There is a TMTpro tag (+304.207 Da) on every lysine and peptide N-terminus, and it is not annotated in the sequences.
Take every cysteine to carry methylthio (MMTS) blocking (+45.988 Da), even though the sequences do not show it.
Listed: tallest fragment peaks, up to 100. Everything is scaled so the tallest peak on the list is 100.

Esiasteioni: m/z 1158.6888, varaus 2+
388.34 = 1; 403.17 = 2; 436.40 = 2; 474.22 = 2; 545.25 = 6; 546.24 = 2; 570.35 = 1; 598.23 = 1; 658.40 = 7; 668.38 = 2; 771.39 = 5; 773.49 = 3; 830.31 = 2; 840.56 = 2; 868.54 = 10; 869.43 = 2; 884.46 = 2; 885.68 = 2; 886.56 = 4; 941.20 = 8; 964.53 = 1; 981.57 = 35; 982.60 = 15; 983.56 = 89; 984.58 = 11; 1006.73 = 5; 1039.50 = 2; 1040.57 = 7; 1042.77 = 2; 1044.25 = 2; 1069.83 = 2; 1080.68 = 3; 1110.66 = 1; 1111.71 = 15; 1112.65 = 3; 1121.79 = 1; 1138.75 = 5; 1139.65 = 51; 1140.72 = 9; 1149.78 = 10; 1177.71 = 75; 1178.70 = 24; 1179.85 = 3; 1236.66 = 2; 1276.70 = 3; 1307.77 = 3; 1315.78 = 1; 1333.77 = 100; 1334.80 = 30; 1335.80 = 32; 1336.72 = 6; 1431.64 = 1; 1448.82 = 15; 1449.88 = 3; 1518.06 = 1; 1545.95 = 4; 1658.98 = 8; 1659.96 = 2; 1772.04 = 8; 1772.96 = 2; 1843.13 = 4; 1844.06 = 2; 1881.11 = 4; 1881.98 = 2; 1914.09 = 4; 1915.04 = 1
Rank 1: MKDGVPVPLIIAAGGGGR (99%)
Monoisotopic mass: 2315.3645 Da; Precursor error: -0.6 ppm; Matched intensity: 93%; Species: Homo sapiens; Measured neutral mass: 2315.363 Da; Order not shown by the fragments: P8-L9, G14-R18
Identified fragments: y5 at 403.17, y6 at 474.22, y7 at 545.25, y8 at 658.40, y9 at 771.39, y11 at 981.57, y12 at 1080.68, y13 at 1177.71, y14 at 1276.70, y15 at 1333.77, y16 at 1448.82, y17 at 1881.11, y17++ at 941.20, b2 at 868.54, b3 at 983.56, b4 at 1040.57, b5 at 1139.65, b6 at 1236.66, b7 at 1335.80, b9 at 1545.95, b9++ at 773.49, b10 at 1658.98, b11 at 1772.04, b11++ at 886.56, b12 at 1843.13, b13 at 1914.09, a2 at 840.56, a5 at 1111.71, a7 at 1307.77, precursor-H2O++ at 1149.78, y7 M+1 at 546.24, b2 M+1 at 869.43, y11 M+1 at 982.60, b3 M+1 at 984.58, b5 M+1 at 1140.72, y13 M+1 at 1178.70, y15 M+1 at 1334.80, b7 M+1 at 1336.72, y16 M+1 at 1449.88, b10 M+1 at 1659.96, b11 M+1 at 1772.96, b12 M+1 at 1844.06, y17 M+1 at 1881.98, b13 M+1 at 1915.04

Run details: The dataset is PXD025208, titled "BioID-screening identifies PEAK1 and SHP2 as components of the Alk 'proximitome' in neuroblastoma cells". The sample originates from Homo sapiens. Experimental condition: strain: neuroblastoma cell line expressing inducible ALK-BirA*; material: cells; extract: streptavidin pull-down of biotinylated proteins. Cleavage enzyme: trypsin. The instrument was Orbitrap Fusion Lumos, and the fragmentation method was CID. Fragment tolerance: 0.5 m/z.